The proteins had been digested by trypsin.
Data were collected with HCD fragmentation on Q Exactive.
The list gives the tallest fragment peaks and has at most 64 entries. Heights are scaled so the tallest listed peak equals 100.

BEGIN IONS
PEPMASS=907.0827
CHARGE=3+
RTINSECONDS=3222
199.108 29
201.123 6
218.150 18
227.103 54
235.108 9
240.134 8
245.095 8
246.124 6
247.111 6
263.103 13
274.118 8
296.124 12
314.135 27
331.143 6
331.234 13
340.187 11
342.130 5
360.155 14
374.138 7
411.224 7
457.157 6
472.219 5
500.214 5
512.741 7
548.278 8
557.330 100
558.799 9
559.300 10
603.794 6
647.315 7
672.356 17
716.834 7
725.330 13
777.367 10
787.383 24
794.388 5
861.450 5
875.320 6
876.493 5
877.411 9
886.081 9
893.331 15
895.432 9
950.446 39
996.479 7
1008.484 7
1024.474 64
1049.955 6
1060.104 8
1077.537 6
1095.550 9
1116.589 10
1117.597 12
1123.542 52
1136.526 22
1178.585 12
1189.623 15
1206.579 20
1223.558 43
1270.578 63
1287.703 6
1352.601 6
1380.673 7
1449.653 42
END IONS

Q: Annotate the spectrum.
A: y2 (218.150); y3 (331.234); y5 (557.330); y6 (672.356); y7 (787.383); y8 (950.446); y9 (1136.526); y10 (1223.558); y11 (1352.601); y12 (1449.653); y12(2+) (725.330); b2 (263.103); b5 (647.315); b6 (794.388); b7 (895.432); b8 (1024.474); b8(2+) (512.741); b9 (1123.542); b10 (1270.578); y2-NH3 (201.123); b2-H2O (245.095); b10-CH4SO (1206.579); a2 (235.108); a8 (996.479); a9 (1095.550); int PE-CO (199.108); int PE (227.103); int SW-CO (246.124); int VM[Oxidation] (247.111); int SW (274.118); int PES-H2O (296.124); int PES (314.135); int PEI (340.187); int DPE (342.130); int M[Oxidation]PE (374.138); int PEIA (411.224); int DDPE (457.157); int PESW (500.214)

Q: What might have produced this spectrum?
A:
* FDLDRFTEVM[Oxidation]PESWYDDPEIAK, high, 99%